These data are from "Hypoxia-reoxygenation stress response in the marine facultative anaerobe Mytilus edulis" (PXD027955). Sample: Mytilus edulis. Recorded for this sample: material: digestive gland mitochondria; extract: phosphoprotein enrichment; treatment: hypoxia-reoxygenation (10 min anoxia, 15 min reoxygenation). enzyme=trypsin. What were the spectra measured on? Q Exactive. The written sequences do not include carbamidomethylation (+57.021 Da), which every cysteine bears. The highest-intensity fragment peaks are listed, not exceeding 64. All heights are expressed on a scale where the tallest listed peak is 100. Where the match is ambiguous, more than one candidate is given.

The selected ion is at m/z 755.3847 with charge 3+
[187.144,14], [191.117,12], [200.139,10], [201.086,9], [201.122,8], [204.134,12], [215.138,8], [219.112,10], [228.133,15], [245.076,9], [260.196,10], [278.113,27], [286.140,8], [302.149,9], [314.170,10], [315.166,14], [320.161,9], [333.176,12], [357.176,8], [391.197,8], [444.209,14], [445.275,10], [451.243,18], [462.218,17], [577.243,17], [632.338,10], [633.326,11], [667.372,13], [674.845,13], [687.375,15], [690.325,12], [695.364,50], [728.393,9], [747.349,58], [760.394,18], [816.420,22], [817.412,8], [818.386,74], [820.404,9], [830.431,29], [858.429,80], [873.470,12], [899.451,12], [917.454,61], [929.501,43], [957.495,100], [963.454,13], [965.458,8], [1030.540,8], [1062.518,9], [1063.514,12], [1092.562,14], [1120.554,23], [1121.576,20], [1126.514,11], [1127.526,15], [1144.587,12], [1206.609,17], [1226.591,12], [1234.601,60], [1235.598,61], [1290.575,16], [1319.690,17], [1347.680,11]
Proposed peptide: RFFPFYVYNIVAGLDEEGK - secure, 99%
Modified residues: none; Precursor mass error: +0.4 ppm; Explained intensity: 73%; Bond coverage: 14 of 18; Measured neutral mass: 2263.132 Da
Identified fragments: int. NI-CO at 200.139; y2 at 204.134; int. NI at 228.133; int. DE at 245.076; int. YN at 278.113; int. GLD at 286.140; y3-H2O at 315.166; y3 at 333.176; int. AGLD at 357.176; int. YNI at 391.197; y4-H2O at 444.209; b3 at 451.243; y4 at 462.218; y5 at 577.243; a5 at 667.372; y6 at 690.325; b5 at 695.364; y7 at 747.349; y8 at 818.386; a6 at 830.431; b6 at 858.429; y9-H2O at 899.451; y9 at 917.454; a7 at 929.501; b7 at 957.495; y10 at 1030.540; a8 at 1092.562; b8 at 1120.554; y11 at 1144.587; a9 at 1206.609; b9 at 1234.601; b9 M+1 at 1235.598; a10 at 1319.690; b10 at 1347.680